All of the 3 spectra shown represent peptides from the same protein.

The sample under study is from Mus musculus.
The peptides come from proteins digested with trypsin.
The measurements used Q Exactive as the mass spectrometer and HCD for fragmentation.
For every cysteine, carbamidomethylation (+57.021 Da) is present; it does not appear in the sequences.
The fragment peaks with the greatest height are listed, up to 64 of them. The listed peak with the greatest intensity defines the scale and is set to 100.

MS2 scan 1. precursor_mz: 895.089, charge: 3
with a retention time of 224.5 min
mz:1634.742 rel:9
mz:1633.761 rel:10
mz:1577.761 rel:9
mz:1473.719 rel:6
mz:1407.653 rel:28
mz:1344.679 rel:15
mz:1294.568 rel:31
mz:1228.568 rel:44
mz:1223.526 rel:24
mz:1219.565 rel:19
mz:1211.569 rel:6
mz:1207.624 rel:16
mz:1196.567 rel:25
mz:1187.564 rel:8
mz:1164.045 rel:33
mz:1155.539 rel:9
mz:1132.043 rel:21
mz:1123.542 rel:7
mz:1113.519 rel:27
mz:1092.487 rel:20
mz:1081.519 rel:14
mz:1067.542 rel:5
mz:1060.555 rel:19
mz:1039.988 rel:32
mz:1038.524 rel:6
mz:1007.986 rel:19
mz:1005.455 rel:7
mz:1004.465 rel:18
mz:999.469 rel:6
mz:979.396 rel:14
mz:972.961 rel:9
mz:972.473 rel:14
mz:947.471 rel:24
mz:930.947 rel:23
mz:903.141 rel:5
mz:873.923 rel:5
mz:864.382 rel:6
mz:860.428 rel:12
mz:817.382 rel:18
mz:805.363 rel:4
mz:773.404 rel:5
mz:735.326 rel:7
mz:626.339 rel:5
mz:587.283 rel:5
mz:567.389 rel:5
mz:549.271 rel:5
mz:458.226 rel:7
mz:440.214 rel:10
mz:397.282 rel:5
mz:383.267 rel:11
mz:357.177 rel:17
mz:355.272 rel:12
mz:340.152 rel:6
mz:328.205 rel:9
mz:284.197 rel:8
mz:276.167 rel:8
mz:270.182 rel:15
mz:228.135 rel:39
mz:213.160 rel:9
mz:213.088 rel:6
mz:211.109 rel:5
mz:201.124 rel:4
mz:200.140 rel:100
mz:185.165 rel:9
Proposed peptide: NIETFAM[Oxidation]NICEHFLSSFNHVTR [99%]
Fragment ions: 200.140 a2, 201.124 int(LS), 211.109 b2-NH3, 228.135 b2, 276.167 y2, 340.152 b3-NH3, 357.177 b3, 440.214 b4-H2O, 458.226 b4, 587.283 b5-H2O, 626.339 y5, 773.404 y6, 805.363 b7-H2O, 817.382 y13(2+), 873.923 y14(2+), 930.947 y15(2+), 947.471 y8, 1004.465 y16(2+), 1007.986 y17-CH4SO(2+), 1039.988 y17(2+), 1060.555 y9, 1081.519 y18-CH4SO(2+), 1113.519 y18(2+), 1132.043 y19-CH4SO(2+), 1155.539 y19-NH3(2+), 1164.045 y19(2+), 1196.567 y20-CH4SO(2+), 1207.624 y10, 1219.565 y20-H2O(2+), 1228.568 y20(2+), 1344.679 y11, 1473.719 y12, 1633.761 y13

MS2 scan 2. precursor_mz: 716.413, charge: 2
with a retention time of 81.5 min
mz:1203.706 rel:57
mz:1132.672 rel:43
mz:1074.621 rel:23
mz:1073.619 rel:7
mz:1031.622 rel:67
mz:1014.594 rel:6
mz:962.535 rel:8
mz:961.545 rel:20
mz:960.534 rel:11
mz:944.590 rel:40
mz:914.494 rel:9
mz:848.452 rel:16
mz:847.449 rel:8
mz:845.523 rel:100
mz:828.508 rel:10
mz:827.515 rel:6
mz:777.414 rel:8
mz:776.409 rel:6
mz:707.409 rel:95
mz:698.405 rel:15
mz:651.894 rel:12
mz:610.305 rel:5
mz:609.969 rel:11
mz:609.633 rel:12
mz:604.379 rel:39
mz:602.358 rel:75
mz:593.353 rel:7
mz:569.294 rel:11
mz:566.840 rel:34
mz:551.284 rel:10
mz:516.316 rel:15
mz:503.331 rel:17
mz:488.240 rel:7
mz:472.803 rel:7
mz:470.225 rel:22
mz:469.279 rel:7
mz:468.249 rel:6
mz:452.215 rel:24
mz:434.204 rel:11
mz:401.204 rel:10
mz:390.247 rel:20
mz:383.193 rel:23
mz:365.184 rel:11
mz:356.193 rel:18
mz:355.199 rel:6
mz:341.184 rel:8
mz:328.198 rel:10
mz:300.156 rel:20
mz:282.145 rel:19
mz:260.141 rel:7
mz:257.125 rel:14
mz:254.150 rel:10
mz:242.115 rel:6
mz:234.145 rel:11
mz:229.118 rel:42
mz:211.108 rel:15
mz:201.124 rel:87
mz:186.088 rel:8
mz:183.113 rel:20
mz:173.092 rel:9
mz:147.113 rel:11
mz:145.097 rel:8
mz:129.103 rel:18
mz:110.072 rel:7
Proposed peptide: EVATSVQLTLRSK [99%]
Fragment ions: 129.103 y1-H2O, 145.097 int(AT-CO), 147.113 y1, 173.092 int(AT), 201.124 a2, 211.108 b2-H2O, 229.118 b2, 234.145 y2, 282.145 b3-H2O, 300.156 b3, 383.193 b4-H2O, 390.247 y3, 401.204 b4, 470.225 b5-H2O, 472.803 y8(2+), 488.240 b5, 503.331 y4, 516.316 y9(2+), 566.840 y10(2+), 569.294 b6-H2O, 593.353 y11-H2O(2+), 602.358 y11(2+), 604.379 y5, 651.894 y12(2+), 707.409 parent-H2O(2+), 827.515 y7-H2O, 845.523 y7, 944.590 y8, 1014.594 y9-NH3, 1031.622 y9, 1132.672 y10, 1203.706 y11

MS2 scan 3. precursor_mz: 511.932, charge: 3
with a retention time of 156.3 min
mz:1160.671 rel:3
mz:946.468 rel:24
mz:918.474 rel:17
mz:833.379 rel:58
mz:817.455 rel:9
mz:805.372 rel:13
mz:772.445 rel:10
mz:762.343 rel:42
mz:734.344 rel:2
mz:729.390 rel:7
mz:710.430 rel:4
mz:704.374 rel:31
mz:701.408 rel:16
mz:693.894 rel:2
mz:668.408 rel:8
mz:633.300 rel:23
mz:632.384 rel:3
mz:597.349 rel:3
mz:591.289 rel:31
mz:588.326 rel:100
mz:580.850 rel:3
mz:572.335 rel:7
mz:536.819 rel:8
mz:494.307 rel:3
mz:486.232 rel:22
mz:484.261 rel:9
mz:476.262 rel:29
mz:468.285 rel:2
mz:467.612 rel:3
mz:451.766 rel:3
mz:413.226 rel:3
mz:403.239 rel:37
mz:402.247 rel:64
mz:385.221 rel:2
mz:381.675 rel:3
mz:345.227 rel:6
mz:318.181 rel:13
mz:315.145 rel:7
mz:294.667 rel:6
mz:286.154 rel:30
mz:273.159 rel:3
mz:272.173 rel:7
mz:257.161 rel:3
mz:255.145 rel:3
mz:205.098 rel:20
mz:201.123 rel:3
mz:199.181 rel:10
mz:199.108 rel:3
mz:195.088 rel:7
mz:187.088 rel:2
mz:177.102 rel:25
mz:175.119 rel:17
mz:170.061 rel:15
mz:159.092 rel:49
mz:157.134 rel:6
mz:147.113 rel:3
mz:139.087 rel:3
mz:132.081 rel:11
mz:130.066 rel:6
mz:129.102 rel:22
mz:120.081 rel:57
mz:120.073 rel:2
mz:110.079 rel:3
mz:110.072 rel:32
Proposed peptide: RDVDFEAIWGAVR [99%]
Fragment ions: 120.081 imm(F), 159.092 imm(W), 175.119 y1, 177.102 b3-H2O(2+), 257.161 y2-NH3, 286.154 y5-NH3(2+), 294.667 y5(2+), 315.145 int(WGA), 345.227 y3, 381.675 b6(2+), 385.221 y4-NH3, 402.247 y4, 486.232 b4, 588.326 y5, 633.300 b5, 701.408 y6, 734.344 a6, 762.343 b6, 772.445 y7, 833.379 b7, 918.474 a8, 946.468 b8

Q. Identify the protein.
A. Uricase (Uox, P25688).

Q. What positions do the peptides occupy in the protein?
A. EVATSVQLTLRSK (42-54), NIETFAMNICEHFLSSFNHVTR (86-107), RDVDFEAIWGAVR (202-214).

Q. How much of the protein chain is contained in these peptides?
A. Coverage by residue: 48 of 303 (16%).